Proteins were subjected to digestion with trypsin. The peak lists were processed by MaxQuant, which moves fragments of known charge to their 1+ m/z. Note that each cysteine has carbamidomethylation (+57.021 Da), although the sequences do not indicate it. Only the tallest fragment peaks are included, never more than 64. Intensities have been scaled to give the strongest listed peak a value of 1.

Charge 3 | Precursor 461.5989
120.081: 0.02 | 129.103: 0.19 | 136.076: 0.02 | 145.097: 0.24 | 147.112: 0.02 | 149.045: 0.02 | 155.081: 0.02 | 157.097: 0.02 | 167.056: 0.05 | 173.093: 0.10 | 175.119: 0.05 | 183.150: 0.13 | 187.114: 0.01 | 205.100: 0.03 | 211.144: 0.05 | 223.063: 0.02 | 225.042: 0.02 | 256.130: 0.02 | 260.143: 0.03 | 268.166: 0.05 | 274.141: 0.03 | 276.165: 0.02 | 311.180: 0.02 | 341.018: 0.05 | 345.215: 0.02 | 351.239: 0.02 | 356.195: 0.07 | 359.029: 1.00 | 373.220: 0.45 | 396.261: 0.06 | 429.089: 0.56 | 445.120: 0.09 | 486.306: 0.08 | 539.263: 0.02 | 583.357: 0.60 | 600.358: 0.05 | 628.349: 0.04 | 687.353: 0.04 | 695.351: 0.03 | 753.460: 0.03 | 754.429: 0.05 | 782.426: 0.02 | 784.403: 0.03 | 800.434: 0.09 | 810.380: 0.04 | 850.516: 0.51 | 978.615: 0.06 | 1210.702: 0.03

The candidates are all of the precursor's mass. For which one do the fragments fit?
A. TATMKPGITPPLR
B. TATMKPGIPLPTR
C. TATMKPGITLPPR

Final answer: B, TATMKPGIPLPTR. Matched b and y ions by option: 10 for A, 14 for B and 10 for C.

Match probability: 99%
Peak identities:
ion	m/z
a2	145.097
b2-H2O	155.081
b2	173.093
y1	175.119
int(IP-CO)	183.150
y3(2+)	187.114
int(IP)	211.144
b3-H2O	256.130
int(MK)	260.143
int(PGI)	268.166
b3	274.141
y2	276.165
y3-NH3	356.195
y3	373.220
int(KPGI)	396.261
y4	486.306
y5	583.357
b7	687.353
y7	753.460
b8-H2O	782.426
b8	800.434
y8	850.516
y9	978.615
y11	1210.702